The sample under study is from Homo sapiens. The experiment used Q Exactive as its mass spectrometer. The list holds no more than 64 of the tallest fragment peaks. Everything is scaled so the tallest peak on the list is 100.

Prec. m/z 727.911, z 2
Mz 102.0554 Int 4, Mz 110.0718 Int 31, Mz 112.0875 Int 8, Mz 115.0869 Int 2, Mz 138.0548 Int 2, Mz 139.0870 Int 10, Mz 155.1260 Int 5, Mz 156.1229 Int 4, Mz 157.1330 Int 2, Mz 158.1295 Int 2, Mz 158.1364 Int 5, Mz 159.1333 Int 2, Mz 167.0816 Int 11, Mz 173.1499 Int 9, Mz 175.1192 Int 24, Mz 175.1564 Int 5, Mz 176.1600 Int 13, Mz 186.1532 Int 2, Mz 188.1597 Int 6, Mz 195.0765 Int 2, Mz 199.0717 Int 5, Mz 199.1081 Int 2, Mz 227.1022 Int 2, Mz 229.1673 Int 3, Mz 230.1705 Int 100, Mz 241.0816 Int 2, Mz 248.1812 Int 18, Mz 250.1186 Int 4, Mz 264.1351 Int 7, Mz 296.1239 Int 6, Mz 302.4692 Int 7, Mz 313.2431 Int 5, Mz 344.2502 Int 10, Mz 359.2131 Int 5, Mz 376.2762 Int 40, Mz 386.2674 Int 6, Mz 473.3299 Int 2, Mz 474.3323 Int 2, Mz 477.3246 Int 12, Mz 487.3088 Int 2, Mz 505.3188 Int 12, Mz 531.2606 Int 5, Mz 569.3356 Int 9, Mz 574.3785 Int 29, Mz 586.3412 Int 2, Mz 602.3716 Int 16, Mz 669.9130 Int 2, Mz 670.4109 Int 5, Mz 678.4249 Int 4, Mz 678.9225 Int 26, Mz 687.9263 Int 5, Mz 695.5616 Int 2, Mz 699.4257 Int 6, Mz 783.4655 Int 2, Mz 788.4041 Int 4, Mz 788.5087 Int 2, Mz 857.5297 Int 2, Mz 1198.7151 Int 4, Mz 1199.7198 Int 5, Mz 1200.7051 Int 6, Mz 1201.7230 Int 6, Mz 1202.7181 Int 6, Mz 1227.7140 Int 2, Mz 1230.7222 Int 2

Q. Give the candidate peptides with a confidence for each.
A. [+229.1629]-RNS[+79.9663]TIPTK[+229.1629]
Est. probability: 95%
Other contenders: [+229.1629]-RNST[+79.9663]IPTK[+229.1629] [5%]
The fragments leave the site open.

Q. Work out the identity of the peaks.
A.
m/z 376.2762: y1+
m/z 477.3246: y2+
m/z 574.3785: y3+
m/z 788.5087: y5+
m/z 386.2674: b1+
m/z 857.5297: y6-H3PO4+
m/z 569.3356: b3-H3PO4+
m/z 783.4655: b5-H3PO4+
m/z 678.9225: precursor-H3PO4++
m/z 112.0875: Imm-R-NH3
m/z 230.1705: tag ion

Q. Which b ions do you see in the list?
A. b1.

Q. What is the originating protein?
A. Heat shock 70 kDa protein 1-like (HSPA1L, P34931), residues 418 to 425; the same sequence is also encoded elsewhere (other genes: 2).